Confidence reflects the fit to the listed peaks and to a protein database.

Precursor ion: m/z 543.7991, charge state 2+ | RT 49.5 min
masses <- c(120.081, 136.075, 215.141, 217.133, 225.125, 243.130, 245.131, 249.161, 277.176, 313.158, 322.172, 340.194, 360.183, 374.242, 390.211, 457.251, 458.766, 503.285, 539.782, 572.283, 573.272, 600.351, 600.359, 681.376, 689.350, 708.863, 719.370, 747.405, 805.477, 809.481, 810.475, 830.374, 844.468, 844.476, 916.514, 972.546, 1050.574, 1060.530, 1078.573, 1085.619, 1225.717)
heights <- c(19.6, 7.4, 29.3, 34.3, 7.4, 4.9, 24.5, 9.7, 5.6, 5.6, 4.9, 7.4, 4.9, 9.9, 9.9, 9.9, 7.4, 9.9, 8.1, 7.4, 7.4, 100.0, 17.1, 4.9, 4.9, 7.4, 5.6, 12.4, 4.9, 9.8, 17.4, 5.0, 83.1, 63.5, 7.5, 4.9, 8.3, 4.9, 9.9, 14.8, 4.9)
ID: ELPFPLNTR
Chance of being right: 99%
Modifications: none; Elemental formula: C50H79N13O14; Calculated mass: 1085.5869 Da; Intensity explained: 45%; Backbone bonds with an ion: 5 of 8; From protein: 3-hydroxyanthranilate 3,4-dioxygenase (Haao, Q78JT3); Position in protein: 167-175; Species: Mus musculus; Observed mass: 1085.584 Da
Labelled peaks:
imm. F	120.081
a2	215.141
b2-H2O	225.125
b2	243.130
b3-H2O	322.172
y3	390.211
y4	503.285
y5	600.351
y6	747.405
y7	844.468

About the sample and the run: Derived from Mus musculus. Conditions of this sample: material: liver. The peptides result from digestion with trypsin. Analysis was carried out on TripleTOF 5600.